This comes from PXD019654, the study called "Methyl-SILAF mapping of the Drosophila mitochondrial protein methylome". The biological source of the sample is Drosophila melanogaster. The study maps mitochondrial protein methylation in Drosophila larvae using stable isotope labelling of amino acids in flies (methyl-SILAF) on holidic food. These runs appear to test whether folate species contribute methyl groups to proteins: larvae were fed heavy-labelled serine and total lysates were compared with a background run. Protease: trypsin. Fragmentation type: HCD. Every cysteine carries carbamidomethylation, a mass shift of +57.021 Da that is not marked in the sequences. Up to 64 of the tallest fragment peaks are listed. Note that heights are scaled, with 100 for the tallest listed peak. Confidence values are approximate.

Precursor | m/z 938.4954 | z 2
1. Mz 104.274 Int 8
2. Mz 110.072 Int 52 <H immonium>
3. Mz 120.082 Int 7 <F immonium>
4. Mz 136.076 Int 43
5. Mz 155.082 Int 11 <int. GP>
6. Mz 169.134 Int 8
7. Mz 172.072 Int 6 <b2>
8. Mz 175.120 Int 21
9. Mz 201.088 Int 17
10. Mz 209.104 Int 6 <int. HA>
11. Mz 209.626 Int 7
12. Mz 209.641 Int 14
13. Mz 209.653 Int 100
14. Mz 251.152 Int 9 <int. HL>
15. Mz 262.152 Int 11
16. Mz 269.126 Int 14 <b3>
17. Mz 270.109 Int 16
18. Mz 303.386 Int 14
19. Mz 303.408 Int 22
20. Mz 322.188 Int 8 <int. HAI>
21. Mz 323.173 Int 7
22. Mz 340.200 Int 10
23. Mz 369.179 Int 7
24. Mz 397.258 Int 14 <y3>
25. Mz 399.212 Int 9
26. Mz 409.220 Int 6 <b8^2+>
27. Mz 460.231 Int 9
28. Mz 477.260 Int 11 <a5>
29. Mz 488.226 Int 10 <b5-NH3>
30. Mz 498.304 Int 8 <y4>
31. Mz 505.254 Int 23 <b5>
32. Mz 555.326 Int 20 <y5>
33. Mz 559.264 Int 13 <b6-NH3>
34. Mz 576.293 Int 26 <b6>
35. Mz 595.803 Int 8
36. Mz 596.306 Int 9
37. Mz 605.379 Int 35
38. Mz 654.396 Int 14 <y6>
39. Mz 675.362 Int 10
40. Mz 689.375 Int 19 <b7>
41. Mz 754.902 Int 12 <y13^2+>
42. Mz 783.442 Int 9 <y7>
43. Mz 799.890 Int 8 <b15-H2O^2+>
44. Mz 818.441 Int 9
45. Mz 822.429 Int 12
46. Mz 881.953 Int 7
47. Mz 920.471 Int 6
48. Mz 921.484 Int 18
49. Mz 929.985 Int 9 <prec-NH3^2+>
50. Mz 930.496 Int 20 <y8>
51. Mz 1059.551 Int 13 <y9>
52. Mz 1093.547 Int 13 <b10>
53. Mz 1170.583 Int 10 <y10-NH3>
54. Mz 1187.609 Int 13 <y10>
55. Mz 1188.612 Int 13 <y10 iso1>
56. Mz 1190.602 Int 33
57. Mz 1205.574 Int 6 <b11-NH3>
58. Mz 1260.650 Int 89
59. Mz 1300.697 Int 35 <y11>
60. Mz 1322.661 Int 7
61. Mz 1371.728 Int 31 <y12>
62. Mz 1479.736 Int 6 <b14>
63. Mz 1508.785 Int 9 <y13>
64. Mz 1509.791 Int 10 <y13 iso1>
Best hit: NGPVHAIQEFEVGTHLK
Chance of being right: 99%
Mods: none
Formula: C84H130N24O25
Monoisotopic mass: 1874.9639 Da
Cleavages seen: 13 of 16